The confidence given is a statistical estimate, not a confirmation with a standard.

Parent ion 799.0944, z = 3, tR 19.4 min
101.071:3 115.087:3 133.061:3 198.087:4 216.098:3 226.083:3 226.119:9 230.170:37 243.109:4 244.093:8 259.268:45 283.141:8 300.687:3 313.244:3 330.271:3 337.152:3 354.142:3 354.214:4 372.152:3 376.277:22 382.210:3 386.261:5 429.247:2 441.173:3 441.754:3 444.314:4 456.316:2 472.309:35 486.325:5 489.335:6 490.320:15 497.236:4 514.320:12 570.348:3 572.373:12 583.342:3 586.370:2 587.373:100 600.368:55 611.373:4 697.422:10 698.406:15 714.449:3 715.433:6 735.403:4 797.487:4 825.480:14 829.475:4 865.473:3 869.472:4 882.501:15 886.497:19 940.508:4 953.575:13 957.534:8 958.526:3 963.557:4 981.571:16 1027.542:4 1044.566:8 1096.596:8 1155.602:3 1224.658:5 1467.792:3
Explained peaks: y1 = 376.277, y2 = 490.320, y3 = 587.373, y4 = 715.433, y5 = 829.475, y6 = 886.497, y7 = 957.534, y8 = 1044.566, b2 = 472.309, b3 = 600.368, b3^2+ = 300.687, b4 = 697.422, b5 = 825.480, b6 = 882.501, b6^2+ = 441.754, b7 = 981.571, y3-NH3 = 570.348, y4-NH3 = 698.406, y6-NH3 = 869.472, y7-NH3 = 940.508, y8-NH3 = 1027.542, y9-NH3 = 1155.602, b3-NH3 = 583.342, b6-NH3 = 865.473, b7-H2O = 963.557, a2 = 444.314, a3 = 572.373, a5 = 797.487, a7 = 953.575, int QS-H2O = 198.087, int QS = 216.098, int QP = 226.119, int NQ = 243.109, int PQG = 283.141, int PQGV = 382.210, int K(tmt)Q = 486.325, immonium Q = 101.071, intact tag = 230.170
Rank 1: NK(tmt)QPQGVNQQSAGNQPNK(tmt) [almost certain, 99%]
Calculated mass: 2394.2770 Da
Precursor mass error: -6.5 ppm
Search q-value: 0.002

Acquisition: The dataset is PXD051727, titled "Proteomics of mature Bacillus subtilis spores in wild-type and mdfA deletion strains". Biological source: Bacillus subtilis PY79. Sample details: strain: PY79; material: mature spores; extract: high pH reversed-phase peptide fraction; fraction: 3. Protease: trypsin. MS/MS acquired on Orbitrap Fusion.